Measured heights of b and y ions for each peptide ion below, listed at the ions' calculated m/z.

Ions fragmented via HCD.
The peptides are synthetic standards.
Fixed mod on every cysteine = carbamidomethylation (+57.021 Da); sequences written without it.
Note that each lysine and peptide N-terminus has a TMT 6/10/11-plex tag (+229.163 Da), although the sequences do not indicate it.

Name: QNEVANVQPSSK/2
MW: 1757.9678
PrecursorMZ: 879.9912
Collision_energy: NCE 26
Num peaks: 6
601.314 25 b3
647.393 100 y4
700.383 25 b4
775.451 25 y5
984.531 25 b7
1112.590 50 b8

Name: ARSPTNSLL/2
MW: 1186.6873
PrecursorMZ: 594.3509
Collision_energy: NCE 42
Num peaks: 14
132.102 18 y1
245.186 21 y2
301.207 12 b1
371.724 18 b5^2
428.746 91 b6^2
457.308 15 b2
472.262 100 b7^2
528.804 21 b8^2
544.340 6 b3
644.361 3 y6
742.441 9 b5
856.484 21 b6
887.495 3 y8
943.516 18 b7

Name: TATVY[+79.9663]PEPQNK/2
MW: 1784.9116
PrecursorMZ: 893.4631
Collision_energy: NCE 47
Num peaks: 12
331.218 74 b1
376.276 36 y1
402.255 70 b2
490.319 31 y2
503.303 100 b3
602.371 33 b4
618.377 9 y3
715.430 48 y4
844.473 3 y5
845.401 5 b5
941.525 8 y6
1071.496 1 b7

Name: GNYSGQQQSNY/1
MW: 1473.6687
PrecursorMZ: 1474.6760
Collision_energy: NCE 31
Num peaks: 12
287.192 8 b1
401.235 28 b2
511.215 3 y4
564.298 49 b3
639.273 3 y5
651.330 52 b4
708.351 34 b5
836.410 100 b6
964.469 99 b7
1092.527 84 b8
1179.559 39 b9
1293.602 51 b10

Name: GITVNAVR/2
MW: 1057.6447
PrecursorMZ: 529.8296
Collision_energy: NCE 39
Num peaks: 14
175.119 100 y1
274.187 6 y2
287.192 19 b1
345.224 7 y3
400.276 20 b2
459.267 5 y4
501.323 45 b3
558.336 7 y5
600.392 35 b4
659.383 16 y6
714.435 55 b5
772.468 7 y7
785.472 52 b6
884.540 14 b7

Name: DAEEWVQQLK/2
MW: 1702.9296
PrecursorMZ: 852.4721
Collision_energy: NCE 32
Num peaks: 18
345.197 53 b1
376.276 91 y1
416.234 24 b2
489.360 50 y2
545.277 52 b3
617.418 44 y3
674.319 100 b4
745.477 75 y4
844.545 40 y5
860.399 90 b5
959.467 74 b6
1030.625 41 y6
1087.526 48 b7
1159.667 26 y7
1215.584 44 b8
1288.710 14 y8
1328.668 29 b9
1359.747 23 y9

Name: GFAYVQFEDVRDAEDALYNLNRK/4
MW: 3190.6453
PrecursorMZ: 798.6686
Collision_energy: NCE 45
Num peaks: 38
266.692 2 y2^2
287.192 23 b1
323.714 1 y3^2
376.276 40 y1
380.256 2 y4^2
434.260 39 b2
437.277 2 y5^2
505.297 74 b3
518.809 4 y6^2
532.377 2 y2
575.351 4 y7^2
602.994 1 y13^3
610.869 24 y8^2
636.016 18 y14^3
646.420 2 y3
668.361 100 b4
732.904 3 y10^2
759.504 4 y4
767.429 33 b5
768.423 20 y11^2
771.401 2 b11^2
825.936 7 y12^2
828.915 4 b12^2
873.547 4 y5
895.488 27 b6
928.954 4 b14^2
953.521 6 y14^2
986.468 40 b15^2
1021.987 11 b16^2
1036.610 7 y6
1042.556 5 b7
1149.694 2 y7
1171.599 4 b8
1220.731 7 y8
1262.653 2 y19^2
1286.625 15 b9
1335.758 2 y9
1379.703 3 y21^2

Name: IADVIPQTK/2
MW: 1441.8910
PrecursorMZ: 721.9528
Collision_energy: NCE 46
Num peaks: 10
343.254 15 b1
376.276 10 y1
414.291 9 b2
477.323 12 y2
529.318 100 b3
605.382 4 y3
628.387 17 b4
702.435 20 y4
741.471 4 b5
815.519 1 y5

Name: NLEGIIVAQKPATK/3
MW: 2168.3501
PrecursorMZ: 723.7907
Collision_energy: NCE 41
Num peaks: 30
323.210 1 y4^2
344.213 44 b1
376.276 21 y1
457.297 20 b2
477.323 18 y2
501.839 8 y5^2
548.361 10 y3
565.869 4 y6^2
586.340 27 b3
601.387 11 y7^2
643.361 47 b4
645.413 100 y4
650.921 7 y8^2
707.463 5 y9^2
756.445 53 b5
762.979 11 b10^2
764.005 2 y10^2
792.516 4 y11^2
847.024 1 b12^2
857.037 2 y12^2
869.529 37 b6
913.579 2 y13^2
968.598 18 b7
1002.671 7 y5
1039.635 10 b8
1130.730 3 y6
1167.693 6 b9
1201.767 7 y7
1300.835 4 y8
1413.919 2 y9